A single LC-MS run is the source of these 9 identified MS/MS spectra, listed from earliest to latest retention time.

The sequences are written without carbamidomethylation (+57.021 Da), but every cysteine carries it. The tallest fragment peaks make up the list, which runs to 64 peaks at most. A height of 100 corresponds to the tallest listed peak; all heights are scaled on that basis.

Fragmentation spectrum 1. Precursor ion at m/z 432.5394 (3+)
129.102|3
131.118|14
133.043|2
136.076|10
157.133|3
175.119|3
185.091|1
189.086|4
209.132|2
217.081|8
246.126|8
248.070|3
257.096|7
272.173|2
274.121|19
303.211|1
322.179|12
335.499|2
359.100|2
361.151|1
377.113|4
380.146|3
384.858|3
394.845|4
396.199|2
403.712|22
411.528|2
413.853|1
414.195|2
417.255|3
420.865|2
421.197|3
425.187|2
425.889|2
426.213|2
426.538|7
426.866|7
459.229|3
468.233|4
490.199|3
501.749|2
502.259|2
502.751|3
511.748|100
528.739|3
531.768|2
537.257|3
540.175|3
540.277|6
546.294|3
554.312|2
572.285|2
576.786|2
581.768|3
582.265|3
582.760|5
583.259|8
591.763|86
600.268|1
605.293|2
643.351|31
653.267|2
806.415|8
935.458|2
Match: LCSEYPENKR
Confidence: near certain
Lower-ranked matches: none
Fragment assignments:
133.043  imm(C(cam))
136.076  imm(Y)
175.119  y1
189.086  int SE-CO
209.132  y3++
217.081  int SE
246.126  a2
248.070  int CS
274.121  b2
303.211  y2
322.179  y5++
359.100  int CSE-H2O
361.151  b3
377.113  int CSE
380.146  int SEY
394.845  y9+++
403.712  y6++
417.255  y3
426.538  p-H2O+++
426.866  p-NH3+++
459.229  y7-H2O++
468.233  y7++
490.199  b4
511.748  y8++
540.175  int CSEY
546.294  y4
582.760  y9-H2O++
591.763  y9++
643.351  y5
653.267  b5
806.415  y6
935.458  y7

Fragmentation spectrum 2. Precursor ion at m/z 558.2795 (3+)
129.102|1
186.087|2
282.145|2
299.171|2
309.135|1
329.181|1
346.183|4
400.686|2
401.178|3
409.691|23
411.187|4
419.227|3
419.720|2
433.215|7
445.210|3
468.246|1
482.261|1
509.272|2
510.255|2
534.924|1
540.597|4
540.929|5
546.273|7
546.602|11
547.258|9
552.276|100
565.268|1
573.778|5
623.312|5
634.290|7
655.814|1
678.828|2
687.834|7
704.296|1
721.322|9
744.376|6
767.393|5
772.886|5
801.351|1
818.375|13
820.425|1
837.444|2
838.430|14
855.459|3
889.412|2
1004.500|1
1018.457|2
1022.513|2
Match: QGLEVKEAPSSNSGNR
Confidence: near certain
Lower-ranked matches: none
Fragment assignments:
186.087  b2
282.145  b3-NH3
299.171  b3
309.135  y6-NH3++
329.181  int KEA
346.183  y3
400.686  y8-H2O++
401.178  y8-NH3++
409.691  y8++
411.187  b4-NH3
419.227  b8-H2O++
419.720  b8-NH3++
433.215  y4
445.210  y9++
468.246  b9-NH3++
509.272  b5-H2O
510.255  b5-NH3
547.258  y5
552.276  p-H2O+++
565.268  y11-NH3++
573.778  y11++
623.312  y12++
634.290  y6
655.814  b13-NH3++
678.828  y13-H2O++
687.834  y13++
704.296  y7-NH3
721.322  y7
744.376  y14++
767.393  b7-NH3
772.886  y15++
801.351  y8-NH3
818.375  y8
837.444  b8-H2O
838.430  b8-NH3
855.459  b8
889.412  y9
1018.457  y10
1022.513  b10-NH3

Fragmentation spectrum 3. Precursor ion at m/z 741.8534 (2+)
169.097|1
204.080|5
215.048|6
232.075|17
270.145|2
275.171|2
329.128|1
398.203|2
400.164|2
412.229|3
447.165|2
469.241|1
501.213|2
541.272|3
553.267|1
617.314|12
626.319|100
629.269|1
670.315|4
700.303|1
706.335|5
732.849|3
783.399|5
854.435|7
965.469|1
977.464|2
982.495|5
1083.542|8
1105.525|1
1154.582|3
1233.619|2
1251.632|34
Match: ACPATQALEEHQK
Confidence: near certain
Lower-ranked matches: none
Fragment assignments:
169.097  int PA
204.080  a2
232.075  b2
270.145  int PAT
275.171  y2
329.128  b3
398.203  int PATQ
400.164  b4
412.229  y3
469.241  int PATQA
501.213  b5
541.272  y4
617.314  y11-H2O++
626.319  y11++
629.269  b6
670.315  y5
700.303  b7
706.335  y12++
732.849  p-H2O++
783.399  y6
854.435  y7
965.469  y8-NH3
982.495  y8
1083.542  y9
1154.582  y10
1233.619  y11-H2O
1251.632  y11

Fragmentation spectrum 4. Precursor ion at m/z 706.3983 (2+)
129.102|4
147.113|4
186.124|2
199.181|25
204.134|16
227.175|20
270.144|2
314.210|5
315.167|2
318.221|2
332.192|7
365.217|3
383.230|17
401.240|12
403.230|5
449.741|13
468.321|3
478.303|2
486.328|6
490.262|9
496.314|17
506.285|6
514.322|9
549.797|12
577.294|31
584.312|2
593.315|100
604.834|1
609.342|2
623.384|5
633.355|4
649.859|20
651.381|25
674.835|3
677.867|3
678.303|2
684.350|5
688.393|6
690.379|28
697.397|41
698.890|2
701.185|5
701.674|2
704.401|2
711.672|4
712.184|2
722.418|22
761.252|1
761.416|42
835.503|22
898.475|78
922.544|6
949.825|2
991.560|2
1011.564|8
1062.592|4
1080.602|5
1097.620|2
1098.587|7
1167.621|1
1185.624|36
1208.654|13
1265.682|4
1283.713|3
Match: IISSIHAISSAQGK
Confidence: near certain
Lower-ranked matches: none
Fragment assignments:
129.102  y1-H2O
147.113  y1
186.124  y2-H2O
199.181  a2
204.134  y2
227.175  b2
314.210  b3
315.167  y3-NH3
332.192  y3
383.230  b4-H2O
401.240  b4
403.230  y4
449.741  y9++
486.328  a5
490.262  y5
496.314  b5-H2O
506.285  y10++
514.322  b5
549.797  y11++
577.294  y6
584.312  y12-H2O++
593.315  y12++
604.834  b12++
623.384  a6
649.859  y13++
651.381  b6
690.379  y7
697.397  p-H2O++
704.401  b7-H2O
722.418  b7
761.416  y8
835.503  b8
898.475  y9
922.544  b9
991.560  b10-H2O
1011.564  y10
1062.592  b11-H2O
1080.602  b11
1098.587  y11
1167.621  y12-H2O
1185.624  y12
1208.654  b12
1265.682  b13

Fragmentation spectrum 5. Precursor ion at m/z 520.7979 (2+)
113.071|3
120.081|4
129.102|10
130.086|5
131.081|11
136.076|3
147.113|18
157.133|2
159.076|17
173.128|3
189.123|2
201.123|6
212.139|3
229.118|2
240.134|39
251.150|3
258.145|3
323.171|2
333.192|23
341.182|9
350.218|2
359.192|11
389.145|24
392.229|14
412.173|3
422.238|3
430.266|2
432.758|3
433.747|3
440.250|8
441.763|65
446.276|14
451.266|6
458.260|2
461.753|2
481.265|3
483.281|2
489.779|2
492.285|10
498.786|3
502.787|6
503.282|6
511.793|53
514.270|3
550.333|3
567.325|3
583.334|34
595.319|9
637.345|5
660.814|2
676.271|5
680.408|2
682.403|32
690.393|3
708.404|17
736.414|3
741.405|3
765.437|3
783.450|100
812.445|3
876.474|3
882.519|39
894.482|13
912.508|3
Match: GTVTVHLWK
Confidence: near certain
Lower-ranked matches: none
Fragment assignments:
129.102  y1-H2O
130.086  y1-NH3
131.081  a2
147.113  y1
159.076  b2
173.128  int TV-CO
201.123  int TV
240.134  b3-H2O
251.150  int HL
258.145  b3
333.192  y2
341.182  b4-H2O
350.218  int VHL
359.192  b4
392.229  y6++
430.266  a5
432.758  y7-H2O++
440.250  b5-H2O
441.763  y7++
446.276  y3
451.266  int TVHL
458.260  b5
483.281  y8-H2O++
492.285  y8++
511.793  p-H2O++
567.325  a6
583.334  y4
595.319  b6
680.408  a7
682.403  y5
690.393  b7-H2O
708.404  b7
765.437  y6-H2O
783.450  y6
876.474  b8-H2O
882.519  y7
894.482  b8

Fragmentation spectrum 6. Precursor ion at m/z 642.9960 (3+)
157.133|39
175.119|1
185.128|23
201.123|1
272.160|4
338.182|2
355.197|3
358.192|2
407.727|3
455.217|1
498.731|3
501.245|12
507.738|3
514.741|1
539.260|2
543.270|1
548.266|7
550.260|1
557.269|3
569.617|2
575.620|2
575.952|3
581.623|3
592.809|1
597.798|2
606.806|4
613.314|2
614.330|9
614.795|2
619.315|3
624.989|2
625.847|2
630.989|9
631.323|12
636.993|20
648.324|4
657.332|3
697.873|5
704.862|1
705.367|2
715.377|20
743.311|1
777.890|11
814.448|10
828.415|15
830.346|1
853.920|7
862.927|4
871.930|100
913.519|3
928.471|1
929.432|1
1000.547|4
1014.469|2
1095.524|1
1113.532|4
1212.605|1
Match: ALSTCGSHLSVVTIYYR
Confidence: near certain
Lower-ranked matches: none
Fragment assignments:
157.133  a2
175.119  y1
185.128  b2
201.123  int LS
272.160  b3
338.182  y2
355.197  b4-H2O
358.192  y5++
407.727  y6++
455.217  b9-H2O++
498.731  b10-H2O++
501.245  y3
507.738  b10++
548.266  b11-H2O++
557.269  b11++
581.623  y15+++
597.798  b12-H2O++
606.806  b12++
614.330  y4
619.315  y16+++
625.847  y10++
636.993  p-H2O+++
648.324  b13-H2O++
657.332  b13++
697.873  y12++
704.862  b14-H2O++
705.367  b14-H2O++ M+1
715.377  y5
777.890  y13++
814.448  y6
828.415  y14++
862.927  y15-H2O++
871.930  y15++
913.519  y7
928.471  y16++
1000.547  y8
1014.469  b10
1095.524  b11-H2O
1113.532  b11
1212.605  b12

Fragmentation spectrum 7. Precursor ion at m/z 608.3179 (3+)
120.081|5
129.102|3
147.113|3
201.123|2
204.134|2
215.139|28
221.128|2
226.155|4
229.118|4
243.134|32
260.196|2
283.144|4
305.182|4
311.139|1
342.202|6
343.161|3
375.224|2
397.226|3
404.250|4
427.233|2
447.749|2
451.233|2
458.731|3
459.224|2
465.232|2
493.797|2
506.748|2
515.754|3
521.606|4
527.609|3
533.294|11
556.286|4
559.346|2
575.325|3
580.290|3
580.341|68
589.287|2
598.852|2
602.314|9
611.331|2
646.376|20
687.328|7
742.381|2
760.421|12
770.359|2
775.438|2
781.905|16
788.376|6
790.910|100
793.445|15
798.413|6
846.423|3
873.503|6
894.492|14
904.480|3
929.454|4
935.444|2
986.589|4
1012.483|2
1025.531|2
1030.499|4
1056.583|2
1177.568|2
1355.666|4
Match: LEPKSGWMTFLEVTGK
Confidence: near certain
Lower-ranked matches: none
Fragment assignments:
120.081  imm(F)
129.102  y1-H2O
147.113  y1
201.123  int VT
204.134  y2
215.139  a2
226.155  int PK
229.118  int EV
243.134  b2
305.182  y3
342.202  int LEV
397.226  y7++
404.250  y4
447.749  y8++
465.232  b8++
506.748  b9-H2O++
515.754  b9++
527.609  y14+++
533.294  y5
556.286  int PKSGW
589.287  b10++
602.314  p-H2O+++
646.376  y6
687.328  int PKSGWM
742.381  y13++
775.438  y7-H2O
781.905  y14-H2O++
790.910  y14++
793.445  y7
798.413  b7
846.423  y15-H2O++
894.492  y8
929.454  b8
1012.483  b9-H2O
1025.531  y9
1030.499  b9
1177.568  b10
1355.666  y12

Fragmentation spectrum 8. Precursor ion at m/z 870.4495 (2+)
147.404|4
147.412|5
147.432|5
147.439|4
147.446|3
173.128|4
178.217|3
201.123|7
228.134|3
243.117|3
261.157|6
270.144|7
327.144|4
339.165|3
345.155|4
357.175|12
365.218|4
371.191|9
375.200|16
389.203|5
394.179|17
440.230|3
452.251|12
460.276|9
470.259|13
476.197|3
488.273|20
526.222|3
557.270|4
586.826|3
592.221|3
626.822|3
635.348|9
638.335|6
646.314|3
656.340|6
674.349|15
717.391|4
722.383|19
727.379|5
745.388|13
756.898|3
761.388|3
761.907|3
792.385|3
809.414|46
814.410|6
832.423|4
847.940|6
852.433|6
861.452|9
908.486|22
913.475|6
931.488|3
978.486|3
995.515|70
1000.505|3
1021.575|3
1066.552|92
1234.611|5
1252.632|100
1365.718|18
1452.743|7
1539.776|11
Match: VTSSLWASVSSFLNNK
Confidence: near certain
Lower-ranked matches: none
Fragment assignments:
173.128  a2
201.123  b2
228.134  int LN
261.157  y2
270.144  b3-H2O
327.144  int WAS-H2O
345.155  int WAS
357.175  b4-H2O
375.200  y3
389.203  int TSSL
460.276  a5
470.259  b5-H2O
488.273  b5
626.822  y11++
635.348  y5
656.340  b6-H2O
674.349  b6
717.391  a7
722.383  y6
727.379  b7-H2O
745.388  b7
761.388  y14-H2O++
792.385  y7-NH3
809.414  y7
814.410  b8-H2O
832.423  b8
861.452  p-H2O++
908.486  y8
913.475  b9-H2O
931.488  b9
978.486  y9-NH3
995.515  y9
1000.505  b10-H2O
1066.552  y10
1234.611  b12-H2O
1252.632  b12
1365.718  b13
1452.743  y13
1539.776  y14

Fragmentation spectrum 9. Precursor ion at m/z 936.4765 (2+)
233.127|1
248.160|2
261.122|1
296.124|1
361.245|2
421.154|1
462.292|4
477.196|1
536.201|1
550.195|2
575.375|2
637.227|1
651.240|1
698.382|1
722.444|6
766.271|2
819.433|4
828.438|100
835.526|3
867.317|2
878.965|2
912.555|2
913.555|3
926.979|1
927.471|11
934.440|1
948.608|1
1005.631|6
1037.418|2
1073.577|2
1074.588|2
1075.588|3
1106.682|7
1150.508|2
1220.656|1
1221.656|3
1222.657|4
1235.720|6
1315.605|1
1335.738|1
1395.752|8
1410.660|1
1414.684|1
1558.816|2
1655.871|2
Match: DTPYCETGLIFLTLTK
Confidence: near certain
Lower-ranked matches: none
Fragment assignments:
233.127  int PY-CO
248.160  y2
261.122  int PY
296.124  b3-H2O
361.245  y3
421.154  int PYC
462.292  y4
477.196  b4
550.195  int PYCE
575.375  y5
637.227  b5
651.240  int PYCET
698.382  y12++
722.444  y6
766.271  b6
819.433  y14-H2O++
828.438  y14++
835.526  y7
867.317  b7
878.965  y15++
927.471  p-H2O++
948.608  y8
1005.631  y9
1037.418  b9
1106.682  y10
1150.508  b10
1235.720  y11
1395.752  y12
1410.660  b12
1558.816  y13
1655.871  y14

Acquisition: Recorded for this sample: run type: standard. The technique used to fragment the peptides was HCD. The peptides are synthetic standards.